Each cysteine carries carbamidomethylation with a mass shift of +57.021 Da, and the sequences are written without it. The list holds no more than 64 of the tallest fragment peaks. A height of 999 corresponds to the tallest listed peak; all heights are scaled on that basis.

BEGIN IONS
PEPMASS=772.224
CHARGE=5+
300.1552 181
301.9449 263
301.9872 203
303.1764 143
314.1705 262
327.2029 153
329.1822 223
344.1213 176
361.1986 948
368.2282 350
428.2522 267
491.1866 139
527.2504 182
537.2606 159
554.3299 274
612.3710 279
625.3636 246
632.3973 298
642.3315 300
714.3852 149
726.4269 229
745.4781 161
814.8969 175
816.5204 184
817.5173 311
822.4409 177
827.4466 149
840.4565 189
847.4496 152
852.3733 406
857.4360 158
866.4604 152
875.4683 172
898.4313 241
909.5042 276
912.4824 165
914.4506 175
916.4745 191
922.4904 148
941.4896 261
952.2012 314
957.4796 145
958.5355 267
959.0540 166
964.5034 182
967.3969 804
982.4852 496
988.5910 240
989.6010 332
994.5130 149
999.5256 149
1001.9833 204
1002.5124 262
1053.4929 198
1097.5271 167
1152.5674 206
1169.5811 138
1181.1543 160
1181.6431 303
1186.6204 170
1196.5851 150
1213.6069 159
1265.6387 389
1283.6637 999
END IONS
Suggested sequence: LGKELALQ[Deamidated]SGLAHKGDVVVMVSGALVPSGTTNTASVHVL (confidence 60%); or LGKELALQSGLAHKGDVVVMVSGALVPSGTTNTASVHVL at M+1 (confidence 15%)
Either deamidation, or the instrument picked a heavier isotope.
Observed mass: 3856.084 Da
Annotated peaks for the first candidate:
314.1705 ELA internal
329.1822 SGLA internal
368.2282 y3
428.2522 b4
554.3299 y5
612.3710 b6
625.3636 y6
642.3315 y13++
726.4269 y7
822.4409 y8-H2O
840.4565 y8
847.4496 y18-NH3++
909.5042 b18++
941.4896 y9
959.0540 b19++
1169.5811 y12-NH3
1181.6431 b24++
1186.6204 y12
1265.6387 y13-H2O
1283.6637 y13

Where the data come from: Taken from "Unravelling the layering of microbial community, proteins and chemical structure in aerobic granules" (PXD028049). The sample: organism: microbial community (aerobic granular sludge); extract: cation exchange resin layer extraction, protein. Proteolysis: trypsin. Instrument for these spectra: Q Exactive HF.